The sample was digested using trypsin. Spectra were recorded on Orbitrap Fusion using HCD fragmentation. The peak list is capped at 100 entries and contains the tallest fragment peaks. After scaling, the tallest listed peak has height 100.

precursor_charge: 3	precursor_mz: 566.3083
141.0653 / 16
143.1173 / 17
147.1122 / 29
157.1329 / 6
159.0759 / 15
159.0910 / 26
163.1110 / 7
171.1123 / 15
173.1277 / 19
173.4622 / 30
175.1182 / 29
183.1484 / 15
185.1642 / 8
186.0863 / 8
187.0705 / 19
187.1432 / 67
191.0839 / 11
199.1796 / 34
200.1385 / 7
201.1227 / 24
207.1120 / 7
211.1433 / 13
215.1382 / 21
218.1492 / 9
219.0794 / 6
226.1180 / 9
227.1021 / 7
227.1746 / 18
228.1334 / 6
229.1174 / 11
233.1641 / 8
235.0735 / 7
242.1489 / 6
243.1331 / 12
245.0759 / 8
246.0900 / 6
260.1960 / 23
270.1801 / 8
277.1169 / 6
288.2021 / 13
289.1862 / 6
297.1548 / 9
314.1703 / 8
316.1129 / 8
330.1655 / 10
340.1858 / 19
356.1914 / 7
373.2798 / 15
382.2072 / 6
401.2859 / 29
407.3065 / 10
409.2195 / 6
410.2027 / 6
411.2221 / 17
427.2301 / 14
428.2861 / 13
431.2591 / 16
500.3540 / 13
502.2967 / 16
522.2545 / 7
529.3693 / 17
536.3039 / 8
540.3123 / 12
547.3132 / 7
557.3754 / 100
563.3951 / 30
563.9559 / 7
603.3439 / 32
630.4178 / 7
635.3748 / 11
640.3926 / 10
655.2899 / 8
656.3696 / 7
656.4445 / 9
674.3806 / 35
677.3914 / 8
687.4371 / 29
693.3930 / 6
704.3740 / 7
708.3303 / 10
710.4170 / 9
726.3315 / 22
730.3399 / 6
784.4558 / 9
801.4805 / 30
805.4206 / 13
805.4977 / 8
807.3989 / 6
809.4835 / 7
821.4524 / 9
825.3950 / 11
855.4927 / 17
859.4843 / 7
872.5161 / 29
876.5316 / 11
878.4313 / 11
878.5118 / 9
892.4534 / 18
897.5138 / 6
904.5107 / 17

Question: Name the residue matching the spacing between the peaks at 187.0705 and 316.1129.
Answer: The gap comes to 129.0424. The residue that fits is glutamate (E), residue mass 129.0426.

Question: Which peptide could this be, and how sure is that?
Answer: ADEPLEAVANGTGVLLK [0.99]

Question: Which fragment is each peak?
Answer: 147.1122: y1, 159.0759: a2, 187.0705: b2, 187.1432: y3^2, 242.1489: int AVA, 260.1960: y2, 270.1801: int GVL, 314.1703: int LEA, 316.1129: b3, 340.1858: int EPL, 356.1914: int AVAN, 373.2798: y3, 411.2221: int PLEA, 529.3693: y5, 630.4178: y6, 655.2899: b6, 687.4371: y7, 726.3315: b7, 784.4558: y8-NH3, 801.4805: y8, 825.3950: b8, 855.4927: y9-NH3, 872.5161: y9

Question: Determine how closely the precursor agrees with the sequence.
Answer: m/z (calc) = 566.3087; error = -0.7 ppm.

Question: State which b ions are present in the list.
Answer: b2, b3, b6, b7 and b8.